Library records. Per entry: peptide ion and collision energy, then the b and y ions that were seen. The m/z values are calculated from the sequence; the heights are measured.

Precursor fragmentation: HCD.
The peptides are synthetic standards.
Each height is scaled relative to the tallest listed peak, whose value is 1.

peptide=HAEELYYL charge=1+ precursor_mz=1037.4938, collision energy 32
467.188:1.00 <b4>
580.273:0.93 <b5>
209.103:0.91 <b2>
743.336:0.81 <b6>
338.146:0.37 <b3>
906.399:0.18 <b7>

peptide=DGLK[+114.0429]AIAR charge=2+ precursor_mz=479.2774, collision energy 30
430.277:1.00 <y4>
672.415:0.61 <y5>
393.253:0.27 <y6(2+)>
359.240:0.25 <y3>
246.156:0.24 <y2>
336.711:0.23 <y5(2+)>
175.119:0.14 <y1>
421.764:0.13 <y7(2+)>
286.140:0.07 <b3>
528.278:0.07 <b4>
173.056:0.05 <b2>
785.499:0.05 <y6>
599.315:0.04 <b5>
712.399:0.02 <b6>
783.436:0.01 <b7>
842.521:0.01 <y7>

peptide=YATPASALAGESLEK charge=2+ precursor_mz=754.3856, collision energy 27
586.812:1.00 <y12(2+)>
1172.616:0.85 <y12>
235.108:0.51 <b2>
637.335:0.48 <y13(2+)>
1004.526:0.35 <y10>
336.155:0.29 <b3>
733.373:0.29 <y7>
662.336:0.23 <y6>
846.457:0.23 <y8>
1075.563:0.16 <y11>
917.494:0.15 <y9>
1273.663:0.09 <y13>
476.271:0.06 <y4>
147.113:0.05 <y1>
276.155:0.03 <y2>
389.239:0.02 <y3>
504.245:0.02 <b5>
605.314:0.02 <y5>
775.398:0.02 <b8>
1344.701:0.02 <y14>

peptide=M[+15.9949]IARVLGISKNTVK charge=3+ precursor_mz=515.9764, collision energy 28
643.401:1.00 <y12(2+)>
676.399:0.60 <y6>
757.439:0.40 <b7>
846.504:0.40 <y8>
147.113:0.37 <y1>
700.417:0.35 <b6>
587.333:0.30 <b5>
338.703:0.28 <y6(2+)>
294.170:0.24 <b5(2+)>
699.943:0.22 <y13(2+)>
379.223:0.18 <b7(2+)>
423.756:0.18 <y8(2+)>
870.523:0.18 <b8>
461.272:0.14 <y4>
650.874:0.14 <b12(2+)>
589.367:0.13 <y5>
395.245:0.11 <y7(2+)>
244.636:0.09 <b4(2+)>
261.127:0.09 <b2>
350.712:0.08 <b6(2+)>
480.298:0.08 <y9(2+)>
347.229:0.07 <y3>
607.883:0.07 <y11(2+)>
789.483:0.07 <y7>
957.555:0.05 <b9>
246.181:0.04 <y2>
435.765:0.04 <b8(2+)>
479.281:0.04 <b9(2+)>
959.588:0.04 <y9>
600.350:0.03 <b11(2+)>
295.187:0.02 <y5(2+)>
332.164:0.02 <b3>

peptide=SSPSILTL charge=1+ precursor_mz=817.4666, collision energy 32
643.403:1.00 <y6>
359.156:0.94 <b4>
472.240:0.81 <b5>
233.150:0.50 <y2>
585.324:0.44 <b6>
272.124:0.25 <b3>
686.372:0.19 <b7>
175.071:0.14 <b2>
346.234:0.14 <y3>
459.318:0.08 <y4>
132.102:0.03 <y1>

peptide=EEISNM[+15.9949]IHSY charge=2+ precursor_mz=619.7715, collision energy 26
867.367:1.00 <y7>
259.092:0.47 <b2>
980.451:0.36 <y8>
780.334:0.31 <y6>
490.729:0.28 <y8(2+)>
406.172:0.24 <y3>
666.292:0.19 <y5>
434.187:0.14 <y7(2+)>
519.256:0.13 <y4>
269.113:0.07 <y2>
372.177:0.06 <b3>
182.081:0.03 <y1>
390.671:0.03 <y6(2+)>
555.250:0.03 <y9(2+)>
459.209:0.02 <b4>
970.430:0.02 <b8>
720.287:0.01 <b6>

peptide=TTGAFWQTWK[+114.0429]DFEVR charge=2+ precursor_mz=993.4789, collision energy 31
1194.590:1.00 <y8>
1322.649:0.67 <y9>
1093.542:0.53 <y7>
1508.728:0.42 <y10>
665.325:0.41 <y5>
907.463:0.41 <y6>
331.161:0.35 <b4>
550.298:0.30 <y4>
274.187:0.29 <y2>
175.119:0.23 <y1>
478.230:0.17 <b5>
828.402:0.15 <y11(2+)>
260.124:0.14 <b3>
664.309:0.14 <b6>
792.367:0.12 <b7>
403.230:0.11 <y3>
203.103:0.09 <b2>
892.431:0.08 <y13(2+)>
893.415:0.08 <b8>
754.868:0.07 <y10(2+)>
1655.797:0.07 <y11>
863.920:0.06 <y12(2+)>
597.799:0.04 <y8(2+)>